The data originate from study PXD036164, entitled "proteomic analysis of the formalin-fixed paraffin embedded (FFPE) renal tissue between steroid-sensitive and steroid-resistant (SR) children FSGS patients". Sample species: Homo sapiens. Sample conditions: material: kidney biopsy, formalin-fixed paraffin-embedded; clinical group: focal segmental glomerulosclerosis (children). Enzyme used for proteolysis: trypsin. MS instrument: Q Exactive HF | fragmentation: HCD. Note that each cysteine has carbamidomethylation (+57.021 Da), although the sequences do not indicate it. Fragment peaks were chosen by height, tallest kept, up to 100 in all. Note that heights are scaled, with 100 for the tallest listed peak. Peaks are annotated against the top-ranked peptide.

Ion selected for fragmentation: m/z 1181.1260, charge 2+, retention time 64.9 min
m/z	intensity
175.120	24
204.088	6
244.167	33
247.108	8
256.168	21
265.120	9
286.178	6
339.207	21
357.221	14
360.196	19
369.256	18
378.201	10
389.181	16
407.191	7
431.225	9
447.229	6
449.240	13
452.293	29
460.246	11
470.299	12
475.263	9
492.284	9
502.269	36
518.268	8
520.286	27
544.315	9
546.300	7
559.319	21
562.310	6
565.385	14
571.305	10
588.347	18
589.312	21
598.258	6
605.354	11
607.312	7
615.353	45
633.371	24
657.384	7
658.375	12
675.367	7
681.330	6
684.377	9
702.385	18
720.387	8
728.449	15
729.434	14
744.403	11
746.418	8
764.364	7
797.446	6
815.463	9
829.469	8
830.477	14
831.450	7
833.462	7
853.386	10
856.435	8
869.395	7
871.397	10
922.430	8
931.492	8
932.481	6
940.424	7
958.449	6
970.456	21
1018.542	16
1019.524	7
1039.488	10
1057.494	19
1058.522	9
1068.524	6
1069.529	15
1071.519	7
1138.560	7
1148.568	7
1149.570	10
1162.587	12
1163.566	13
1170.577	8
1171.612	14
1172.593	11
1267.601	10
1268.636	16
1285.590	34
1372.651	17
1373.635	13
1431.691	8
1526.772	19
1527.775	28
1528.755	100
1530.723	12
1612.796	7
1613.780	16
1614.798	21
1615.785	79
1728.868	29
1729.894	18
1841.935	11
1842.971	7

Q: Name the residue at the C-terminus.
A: Lysine, K.

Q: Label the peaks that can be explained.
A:
244.167	y2 +PK
460.246	y4 +TN[+0.9840]
559.319	y5 +V
658.375	y6 +V
830.477	y8 +TA
931.492	y9 +T
1018.542	y10 +S
1268.636	y12 +SY
1431.691	y13 +Y
1528.755	y14 +P
1615.785	y15 +S
1728.868	y16 +L
1841.935	y17 +L
265.120	b2 +YT
378.201	b3 +I
449.240	b4 +A
520.286	b5 +A
633.371	b6 +L
833.462	b8 +LS
856.435	y16-NH3^2
247.108	b2-H2O
360.196	b3-H2O
431.225	b4-H2O
502.269	b5-H2O
615.353	b6-H2O
815.463	b8-H2O
1614.798	b15-H2O
492.284	a5
1172.593	parent-NH3^2
256.168	int IAA
286.178	int TIA

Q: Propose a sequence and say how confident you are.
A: YTIAALLSPYSYSTTAVVTN[+0.9840]PK
Confidence: strong, 95%

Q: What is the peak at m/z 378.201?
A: At m/z 378.201: b3, corresponding to the first 3 residues (YTI), charge 1+.

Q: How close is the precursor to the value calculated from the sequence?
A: That is an error of +9.4 ppm, since the calculated m/z is 1181.1148.

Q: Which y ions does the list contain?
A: y2, y4, y5, y6, y8, y9, y10, y12, y13, y14, y15, y16 and y17.

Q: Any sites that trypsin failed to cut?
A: None.